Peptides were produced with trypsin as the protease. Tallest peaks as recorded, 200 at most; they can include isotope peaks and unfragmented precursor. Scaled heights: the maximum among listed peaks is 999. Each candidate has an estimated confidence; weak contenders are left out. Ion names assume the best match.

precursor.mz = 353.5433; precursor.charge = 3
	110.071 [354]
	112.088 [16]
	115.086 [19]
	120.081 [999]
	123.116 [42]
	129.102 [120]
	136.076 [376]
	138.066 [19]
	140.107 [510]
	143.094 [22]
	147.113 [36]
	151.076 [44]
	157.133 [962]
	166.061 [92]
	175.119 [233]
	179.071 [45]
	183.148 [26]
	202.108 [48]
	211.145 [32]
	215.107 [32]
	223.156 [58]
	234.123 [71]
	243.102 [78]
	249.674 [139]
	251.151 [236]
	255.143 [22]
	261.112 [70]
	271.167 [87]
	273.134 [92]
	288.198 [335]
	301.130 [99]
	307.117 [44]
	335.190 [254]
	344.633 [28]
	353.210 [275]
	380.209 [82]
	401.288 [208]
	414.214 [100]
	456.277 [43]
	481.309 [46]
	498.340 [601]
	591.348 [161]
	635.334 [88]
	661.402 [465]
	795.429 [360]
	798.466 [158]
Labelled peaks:
  175.119 y1 +R
  288.198 y2 +I
  401.288 y3 +L
  498.340 y4 +P
  249.674 y4²⁺
  661.402 y5 +Y
  798.466 y6 +H
  456.277 y7²⁺ +L
  481.309 y4-NH3
  380.209 b3-H2O
  183.148 int PL-CO
  211.145 int PL
  223.156 int LH-CO
  251.151 int LH
  273.134 int HY-CO
  301.130 int HY
  414.214 int LHY
  110.071 immonium H
  112.088 immonium R-NH3
  120.081 immonium F
  136.076 immonium Y
Ranked matches:
* FLHYPLIR 99%
Mods: none; Chemical formula: C53H79N13O10; Error: +0.7 ppm; Precursor neutral mass: 1057.608 Da